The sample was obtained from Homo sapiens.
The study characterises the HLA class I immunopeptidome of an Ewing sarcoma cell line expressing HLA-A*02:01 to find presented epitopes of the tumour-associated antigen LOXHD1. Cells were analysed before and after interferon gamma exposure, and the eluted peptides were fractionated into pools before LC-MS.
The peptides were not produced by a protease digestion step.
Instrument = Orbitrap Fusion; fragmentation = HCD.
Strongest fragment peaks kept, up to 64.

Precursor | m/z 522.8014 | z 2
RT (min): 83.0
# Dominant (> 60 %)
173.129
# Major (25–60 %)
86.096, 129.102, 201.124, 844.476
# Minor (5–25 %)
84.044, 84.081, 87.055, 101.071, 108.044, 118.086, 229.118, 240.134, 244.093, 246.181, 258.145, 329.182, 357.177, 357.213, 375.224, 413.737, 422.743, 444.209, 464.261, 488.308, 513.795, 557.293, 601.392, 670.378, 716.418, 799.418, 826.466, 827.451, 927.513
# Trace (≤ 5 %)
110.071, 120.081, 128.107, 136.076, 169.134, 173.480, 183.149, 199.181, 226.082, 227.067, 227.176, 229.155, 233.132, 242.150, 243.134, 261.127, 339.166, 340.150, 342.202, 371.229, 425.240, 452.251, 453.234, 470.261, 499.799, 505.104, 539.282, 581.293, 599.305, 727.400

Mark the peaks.
173.129	a2
86.096	L/I immonium
844.476	y7
201.124	b2
716.418	y6
246.181	y2
240.134	int EK-18
101.071	Q immonium
84.081	K-17 immonium
375.224	y3
244.093	int QD
827.451	y7-17
422.743	y7^2+
357.177	int LQD
464.261	b8^2+
488.308	y4
799.418	b7
84.044	E-18 immonium
557.293	b5
118.086	y1
413.737	y7-18^2+
601.392	y5
670.378	b6
927.513	b8
329.182	b3
357.213	y3-18
258.145	int EK
826.466	y7-18
229.118	int DL
513.795	precursor-18^2+
444.209	b4
470.261	int LQDL
229.155	y2-17
243.134	int IE
342.202	int DLI
199.181	int LI-28
539.282	b5-18
371.229	int IEK
242.150	int LQ
227.176	int LI

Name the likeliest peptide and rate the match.
SLQDLIEKV (0.95) or SIQDLIKEV (0.05)
The fragments do not clearly separate these candidates.

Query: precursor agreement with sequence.
Theory gives m/z 522.8004; the error is then +1.9 ppm.

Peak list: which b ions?
b2, b3, b4, b5, b6, b7 and b8.

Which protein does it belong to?
Protein transport protein Sec31A (SEC31A, O94979), residues 716 to 724.